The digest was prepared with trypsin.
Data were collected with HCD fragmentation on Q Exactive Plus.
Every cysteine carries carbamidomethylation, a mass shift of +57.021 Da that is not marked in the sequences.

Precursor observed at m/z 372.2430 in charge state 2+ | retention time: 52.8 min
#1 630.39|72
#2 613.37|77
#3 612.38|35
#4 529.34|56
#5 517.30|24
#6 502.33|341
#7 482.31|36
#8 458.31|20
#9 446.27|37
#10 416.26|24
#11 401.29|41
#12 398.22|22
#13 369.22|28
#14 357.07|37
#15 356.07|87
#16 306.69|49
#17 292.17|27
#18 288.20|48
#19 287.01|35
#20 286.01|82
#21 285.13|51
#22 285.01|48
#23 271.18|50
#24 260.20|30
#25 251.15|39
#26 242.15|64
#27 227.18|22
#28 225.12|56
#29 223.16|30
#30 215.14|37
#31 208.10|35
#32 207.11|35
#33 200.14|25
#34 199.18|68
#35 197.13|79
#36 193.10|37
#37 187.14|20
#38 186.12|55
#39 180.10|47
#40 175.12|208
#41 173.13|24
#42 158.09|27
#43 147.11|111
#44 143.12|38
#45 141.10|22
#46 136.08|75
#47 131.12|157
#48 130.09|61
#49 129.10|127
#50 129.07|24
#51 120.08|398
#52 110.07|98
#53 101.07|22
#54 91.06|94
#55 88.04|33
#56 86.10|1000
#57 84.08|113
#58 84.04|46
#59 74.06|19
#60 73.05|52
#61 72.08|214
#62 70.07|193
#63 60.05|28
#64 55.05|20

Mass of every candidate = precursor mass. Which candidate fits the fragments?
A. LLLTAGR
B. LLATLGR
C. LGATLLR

Answer: C, LGATLLR. Matches (b and y ions) = 3 for A, 4 for B and 6 for C.

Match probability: 95%
Peak identities:
m/z 74.06: imm T
m/z 86.10: imm L/I
m/z 143.12: a_2
m/z 158.09: y_1-17
m/z 175.12: y_1
m/z 242.15: b_3
m/z 271.18: y_2-17
m/z 288.20: y_2
m/z 306.69: y_6-18^2
m/z 401.29: y_3
m/z 502.33: y_4
m/z 612.38: y_6-18
m/z 613.37: y_6-17
m/z 630.39: y_6